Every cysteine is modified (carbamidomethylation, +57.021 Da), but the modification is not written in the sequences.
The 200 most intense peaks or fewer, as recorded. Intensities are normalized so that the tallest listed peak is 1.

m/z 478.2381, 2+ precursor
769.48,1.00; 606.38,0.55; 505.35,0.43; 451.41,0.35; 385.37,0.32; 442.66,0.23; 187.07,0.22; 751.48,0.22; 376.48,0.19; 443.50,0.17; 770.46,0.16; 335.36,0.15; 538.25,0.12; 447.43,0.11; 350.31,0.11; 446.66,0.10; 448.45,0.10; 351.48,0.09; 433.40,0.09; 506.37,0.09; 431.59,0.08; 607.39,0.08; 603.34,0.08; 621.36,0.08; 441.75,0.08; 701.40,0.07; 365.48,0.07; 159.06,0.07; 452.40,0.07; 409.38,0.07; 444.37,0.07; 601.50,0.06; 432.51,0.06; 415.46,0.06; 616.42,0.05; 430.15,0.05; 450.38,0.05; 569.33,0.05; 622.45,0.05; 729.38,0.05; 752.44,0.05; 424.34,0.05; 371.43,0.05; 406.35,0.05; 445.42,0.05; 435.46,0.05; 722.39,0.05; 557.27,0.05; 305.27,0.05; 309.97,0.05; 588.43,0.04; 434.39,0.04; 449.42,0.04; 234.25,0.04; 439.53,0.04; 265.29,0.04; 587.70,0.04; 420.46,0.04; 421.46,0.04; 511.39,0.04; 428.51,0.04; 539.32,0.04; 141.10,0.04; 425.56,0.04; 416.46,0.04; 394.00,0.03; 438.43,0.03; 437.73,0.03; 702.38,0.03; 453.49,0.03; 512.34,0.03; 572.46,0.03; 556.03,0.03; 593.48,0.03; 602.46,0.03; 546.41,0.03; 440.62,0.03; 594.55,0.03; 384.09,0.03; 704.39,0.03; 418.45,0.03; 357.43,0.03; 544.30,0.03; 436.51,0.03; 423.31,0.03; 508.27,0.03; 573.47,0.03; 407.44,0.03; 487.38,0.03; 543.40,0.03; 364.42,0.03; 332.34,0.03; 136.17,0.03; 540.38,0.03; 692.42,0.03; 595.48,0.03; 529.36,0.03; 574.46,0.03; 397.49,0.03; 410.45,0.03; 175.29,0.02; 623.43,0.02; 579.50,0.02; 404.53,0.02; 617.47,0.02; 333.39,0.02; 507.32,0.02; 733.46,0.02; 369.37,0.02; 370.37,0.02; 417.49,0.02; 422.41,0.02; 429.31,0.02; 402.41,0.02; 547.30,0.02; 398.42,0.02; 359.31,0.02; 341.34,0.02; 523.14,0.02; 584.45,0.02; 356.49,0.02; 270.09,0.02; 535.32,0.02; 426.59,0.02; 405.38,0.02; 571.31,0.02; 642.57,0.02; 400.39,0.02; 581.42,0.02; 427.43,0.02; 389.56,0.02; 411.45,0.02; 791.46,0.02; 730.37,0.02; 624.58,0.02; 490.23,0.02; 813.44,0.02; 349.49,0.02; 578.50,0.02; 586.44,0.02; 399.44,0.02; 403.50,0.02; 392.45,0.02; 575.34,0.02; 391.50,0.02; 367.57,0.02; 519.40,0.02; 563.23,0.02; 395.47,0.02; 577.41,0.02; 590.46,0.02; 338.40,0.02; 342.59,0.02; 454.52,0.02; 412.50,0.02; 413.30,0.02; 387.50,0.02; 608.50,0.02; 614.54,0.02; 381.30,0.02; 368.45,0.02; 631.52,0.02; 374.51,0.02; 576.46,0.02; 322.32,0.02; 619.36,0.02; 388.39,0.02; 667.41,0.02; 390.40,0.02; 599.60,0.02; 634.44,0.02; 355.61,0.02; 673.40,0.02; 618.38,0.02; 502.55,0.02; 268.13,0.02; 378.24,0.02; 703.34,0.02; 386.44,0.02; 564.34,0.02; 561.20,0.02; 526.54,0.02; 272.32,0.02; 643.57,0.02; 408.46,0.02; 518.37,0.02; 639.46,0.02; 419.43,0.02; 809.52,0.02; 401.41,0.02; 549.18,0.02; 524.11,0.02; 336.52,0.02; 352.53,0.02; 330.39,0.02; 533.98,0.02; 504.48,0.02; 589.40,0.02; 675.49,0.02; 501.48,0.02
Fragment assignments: 234.25: y2; 335.36: y3; 505.35: y5; 606.38: y6; 769.48: y7; 385.37: y7^2+; 187.07: b2; 350.31: b3; 451.41: b4; 508.27: b5; 621.36: b6; 722.39: b7; 751.48: y7-H2O; 376.48: y7-H2O^2+; 433.40: b4-H2O; 136.17: immonium Y; 452.40: b4 iso1; 506.37: y5 iso1; 607.39: y6 iso1; 770.46: y7 iso1
Candidates:
* GEYTGLTSK - secure
Molecular formula: C41H66N10O16 | Monoisotopic mass: 954.4658 Da | Error: -4.4 ppm | Share of listed intensity explained: 42% | From protein: 4-hydroxyphenylpyruvate dioxygenase (hpd, Q88HC7) | Taxon: Pseudomonas putida | Observed mass: 954.462 Da | Stretches of unproven order: G1-E2, S8-K9

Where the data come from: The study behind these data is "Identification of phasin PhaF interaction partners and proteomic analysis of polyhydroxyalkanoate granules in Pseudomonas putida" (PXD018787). Sample origin: Pseudomonas putida KT2440. Sample details: strain: KT2440; material: PHA granules; medium: M63 nitrogen-limited minimal medium with 15 mM sodium octanoate; time: 24 hours; extract: sucrose gradient granule isolation. Proteins were digested with trypsin. Instrument and fragmentation method: LTQ Orbitrap Velos, CID. Expect fragment mass errors of up to 0.5 m/z.